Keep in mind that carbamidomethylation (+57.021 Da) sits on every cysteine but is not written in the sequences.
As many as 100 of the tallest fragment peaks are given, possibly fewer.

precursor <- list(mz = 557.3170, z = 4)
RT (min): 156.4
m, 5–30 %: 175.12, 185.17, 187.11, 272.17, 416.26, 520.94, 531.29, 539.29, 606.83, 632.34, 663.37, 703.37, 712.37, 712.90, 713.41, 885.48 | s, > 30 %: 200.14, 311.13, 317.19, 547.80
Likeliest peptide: VIDSLKDGRLDIVVATDVAAR (fairly confident, 90%)
Modified residues: none
Formula: C96H168N28O32
Calculated mass: 2225.2379 Da
Backbone bonds with an ion: 9 of 20
Taxon: Pseudomonas putida
Observed mass: 2225.239 Da
Peaks accounted for:
175.12: y1+
185.17: a2+
317.19: y3+
416.26: y4+
531.29: y5+
606.83: b11++
632.34: y6+
663.37: b12++
703.37: y7+
712.90: b13++

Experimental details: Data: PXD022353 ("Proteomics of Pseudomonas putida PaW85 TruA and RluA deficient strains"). Taxon: Pseudomonas putida KT2440. Conditions of this sample: strain: PaW85 (KT2440 isogenic); material: whole cells; genotype: truA deletion; medium: M9 glucose + casamino acids; time: mid-log phase. Proteolytic enzyme: trypsin. Measurements were performed with LTQ Orbitrap XL as the instrument.